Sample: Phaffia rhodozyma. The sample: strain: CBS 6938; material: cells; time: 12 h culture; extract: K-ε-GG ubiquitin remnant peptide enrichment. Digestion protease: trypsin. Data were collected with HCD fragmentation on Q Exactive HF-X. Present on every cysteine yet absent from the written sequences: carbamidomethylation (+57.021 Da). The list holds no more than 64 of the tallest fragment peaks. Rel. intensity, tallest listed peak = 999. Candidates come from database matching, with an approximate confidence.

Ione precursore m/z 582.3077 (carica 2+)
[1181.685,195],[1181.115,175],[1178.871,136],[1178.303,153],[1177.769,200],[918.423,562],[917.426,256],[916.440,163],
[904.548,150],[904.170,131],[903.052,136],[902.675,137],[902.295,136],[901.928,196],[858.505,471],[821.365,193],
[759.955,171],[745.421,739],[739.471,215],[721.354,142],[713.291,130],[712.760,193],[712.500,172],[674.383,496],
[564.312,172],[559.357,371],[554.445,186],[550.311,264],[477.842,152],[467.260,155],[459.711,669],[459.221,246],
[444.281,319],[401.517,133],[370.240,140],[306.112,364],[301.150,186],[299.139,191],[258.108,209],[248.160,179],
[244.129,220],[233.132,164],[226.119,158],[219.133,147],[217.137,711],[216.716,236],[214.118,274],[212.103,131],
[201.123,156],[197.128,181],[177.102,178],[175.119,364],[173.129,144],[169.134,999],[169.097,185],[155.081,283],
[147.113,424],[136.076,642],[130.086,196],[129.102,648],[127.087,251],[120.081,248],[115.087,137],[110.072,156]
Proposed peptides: {"TGM(ox)LADASIIR": "secure, 99%"}
Modified residues: oxidation on M3; Chemical formula: C48H86N14O17S; Calculated mass: 1162.6016 Da; Mass error: -0.7 ppm; Bonds covered: 5 of 10; From protein: Phosphomethylpyrimidine kinase (A0A0F7SIK5); Location: 77-87; Species: Phaffia rhodozyma; Observed mass: 1162.601 Da
Labelled peaks:
ion	m/z
y1	175.12
y5	559.36
y6	674.38
y7	745.42
y8	858.51
b3	306.11
precursor-CH4SO²⁺	550.31